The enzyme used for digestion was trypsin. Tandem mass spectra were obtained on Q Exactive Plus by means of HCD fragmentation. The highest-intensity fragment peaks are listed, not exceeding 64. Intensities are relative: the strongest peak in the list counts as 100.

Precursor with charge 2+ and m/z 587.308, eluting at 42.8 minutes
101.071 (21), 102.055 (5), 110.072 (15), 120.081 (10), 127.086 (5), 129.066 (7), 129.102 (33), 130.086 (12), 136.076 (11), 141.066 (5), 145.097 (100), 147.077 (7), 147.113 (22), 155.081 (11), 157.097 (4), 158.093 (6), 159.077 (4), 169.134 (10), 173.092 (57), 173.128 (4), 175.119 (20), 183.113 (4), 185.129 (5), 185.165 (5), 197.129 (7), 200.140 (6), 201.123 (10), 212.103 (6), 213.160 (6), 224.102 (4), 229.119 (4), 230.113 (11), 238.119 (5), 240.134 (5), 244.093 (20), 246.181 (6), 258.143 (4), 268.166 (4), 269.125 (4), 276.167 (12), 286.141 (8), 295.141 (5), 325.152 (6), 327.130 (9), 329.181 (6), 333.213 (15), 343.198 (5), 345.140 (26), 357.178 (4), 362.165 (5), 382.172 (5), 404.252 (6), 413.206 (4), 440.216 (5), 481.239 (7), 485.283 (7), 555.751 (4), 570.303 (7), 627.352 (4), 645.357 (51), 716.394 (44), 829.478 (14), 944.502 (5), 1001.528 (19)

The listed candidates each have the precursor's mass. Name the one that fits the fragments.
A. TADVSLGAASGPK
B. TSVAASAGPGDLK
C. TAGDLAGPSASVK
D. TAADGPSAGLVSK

Best fit: C
Matching b and y ions: 3 for A, 2 for B, 12 for C and 4 for D.

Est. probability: 99%
Peaks accounted for: 147.113 [y1]; 246.181 [y2]; 333.213 [y3]; 404.252 [y4]; 645.357 [y7]; 716.394 [y8]; 829.478 [y9]; 944.502 [y10]; 1001.528 [y11]; 173.092 [b2]; 230.113 [b3]; 345.140 [b4]; 129.102 [y1-H2O]; 130.086 [y1-NH3]; 627.352 [y7-H2O]; 155.081 [b2-H2O]; 212.103 [b3-H2O]; 327.130 [b4-H2O]; 440.216 [b5-H2O]; 145.097 [a2]; 101.071 [int AG-CO]; 129.066 [int AG]; 141.066 [int SA-H2O]; 159.077 [int SA]; 185.129 [int LA]; 201.123 [int DL-CO]; 229.119 [int DL]; 240.134 [int ASV-H2O]; 244.093 [int AGD]; 258.143 [int ASV]; 286.141 [int GDL]; 357.178 [int AGDL]